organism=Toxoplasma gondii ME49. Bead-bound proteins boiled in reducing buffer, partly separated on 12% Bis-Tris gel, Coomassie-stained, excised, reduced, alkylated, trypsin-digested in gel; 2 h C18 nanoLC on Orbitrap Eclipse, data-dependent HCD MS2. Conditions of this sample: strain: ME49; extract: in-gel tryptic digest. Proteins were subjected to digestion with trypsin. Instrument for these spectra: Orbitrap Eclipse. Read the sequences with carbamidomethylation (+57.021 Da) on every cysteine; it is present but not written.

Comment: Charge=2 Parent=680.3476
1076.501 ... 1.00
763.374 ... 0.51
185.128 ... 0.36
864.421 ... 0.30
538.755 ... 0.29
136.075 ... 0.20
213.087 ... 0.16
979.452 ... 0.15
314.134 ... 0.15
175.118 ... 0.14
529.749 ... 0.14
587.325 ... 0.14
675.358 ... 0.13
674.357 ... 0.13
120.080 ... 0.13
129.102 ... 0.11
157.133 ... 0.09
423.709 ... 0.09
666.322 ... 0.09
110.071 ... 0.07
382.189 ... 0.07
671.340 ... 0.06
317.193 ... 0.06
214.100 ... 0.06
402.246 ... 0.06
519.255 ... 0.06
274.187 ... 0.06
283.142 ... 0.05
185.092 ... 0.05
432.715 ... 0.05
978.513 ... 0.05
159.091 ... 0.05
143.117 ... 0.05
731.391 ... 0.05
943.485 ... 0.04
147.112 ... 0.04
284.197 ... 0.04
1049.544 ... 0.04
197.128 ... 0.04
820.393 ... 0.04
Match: LAVPDTPFSDAAR
Posterior probability: 0.99
Modifications: none
Calculated mass: 1358.6830 Da
Precursor mass error: -1.8 ppm
Backbone bonds with an ion: 9 of 12
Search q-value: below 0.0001
Source protein: 3'-5' exonuclease domain-containing protein (TGME49_246970, S8ENK1)
Location: 84-96
Species: Toxoplasma gondii
Measured neutral mass: 1358.681 Da
Order not fixed by the main ion series: L1-A2, S9-D10
Annotated peaks:
ion	m/z
imm(F)	120.080
a2	157.133
y1	175.118
PD-CO internal	185.092
b2	185.128
VP internal	197.128
PD internal	213.087
b3	284.197
PDT internal	314.134
y3	317.193
y7^2	382.189
y8-H2O^2	423.709
y8^2	432.715
y5	519.255
y10-H2O^2	529.749
y10^2	538.755
y6	666.322
precursor-H2O^2	671.340
y7	763.374
y8	864.421
y9	979.452
y10	1076.501